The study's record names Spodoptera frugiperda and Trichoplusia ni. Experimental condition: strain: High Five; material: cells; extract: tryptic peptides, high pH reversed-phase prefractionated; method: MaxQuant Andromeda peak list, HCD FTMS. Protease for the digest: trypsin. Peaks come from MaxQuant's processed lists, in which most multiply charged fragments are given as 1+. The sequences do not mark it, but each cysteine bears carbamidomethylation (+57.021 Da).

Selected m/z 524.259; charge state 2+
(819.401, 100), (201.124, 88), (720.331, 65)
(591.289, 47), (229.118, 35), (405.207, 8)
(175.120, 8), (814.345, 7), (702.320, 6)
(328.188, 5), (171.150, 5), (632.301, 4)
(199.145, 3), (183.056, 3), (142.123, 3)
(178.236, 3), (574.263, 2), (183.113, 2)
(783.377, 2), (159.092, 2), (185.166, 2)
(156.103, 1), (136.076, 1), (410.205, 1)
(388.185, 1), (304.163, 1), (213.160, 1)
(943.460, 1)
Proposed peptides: {"DIVEWTER": 0.99}
Modified residues: none
Formula: C46H70N12O16
Calculated mass: 1046.5033 Da
Backbone bonds with an ion: 6 of 7
Protein: Centromere-associated protein E-like isoform X1 (LOC113507252, A0A7E5X0I2)
Neutral mass: 1046.503 Da
Order not shown by the fragments: D1-I2
Assigned peaks:
mz,ion
159.092,imm(W)
175.120,y1
185.166,internal IV-CO
201.124,a2
213.160,internal IV
229.118,b2
304.163,y2
328.188,b3
388.185,y3-NH3
405.207,y3
410.205,y6^2+
574.263,y4-NH3
591.289,y4
702.320,y5-H2O
720.331,y5
819.401,y6